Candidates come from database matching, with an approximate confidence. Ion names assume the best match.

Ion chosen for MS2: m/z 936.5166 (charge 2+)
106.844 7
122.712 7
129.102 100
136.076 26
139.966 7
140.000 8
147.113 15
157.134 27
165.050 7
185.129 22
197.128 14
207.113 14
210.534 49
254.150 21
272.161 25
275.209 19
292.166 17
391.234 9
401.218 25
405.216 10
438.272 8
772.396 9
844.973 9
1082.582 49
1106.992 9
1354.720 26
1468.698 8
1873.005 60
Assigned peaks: {"y1": 147.113, "y2": 275.209, "y3": 438.272, "y9": 1082.582, "b2": 185.129, "b3": 272.161, "y1-H2O": 129.102, "b3-H2O": 254.150, "b4-H2O": 401.218, "a2": 157.134, "PV internal": 197.128, "YK internal": 292.166, "VYK internal": 391.234, "imm Y": 136.076}
Matches: {"AISFVGSKPVGEYVYKK": "high"}
PTMs: none
Bond coverage: 6 of 16
Taxon: Bacillus subtilis
Measured neutral mass: 1871.019 Da

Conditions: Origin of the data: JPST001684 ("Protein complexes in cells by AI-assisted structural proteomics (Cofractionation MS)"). The sample was obtained from Bacillus subtilis subsp. subtilis str. 168. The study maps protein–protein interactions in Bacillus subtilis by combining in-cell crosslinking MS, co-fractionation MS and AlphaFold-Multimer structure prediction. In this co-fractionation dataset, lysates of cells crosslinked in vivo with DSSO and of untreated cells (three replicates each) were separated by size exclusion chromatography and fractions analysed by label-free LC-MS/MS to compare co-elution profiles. Recorded for this sample: strain: 168. Protein digestion was performed with trypsin. Data were collected on Q Exactive.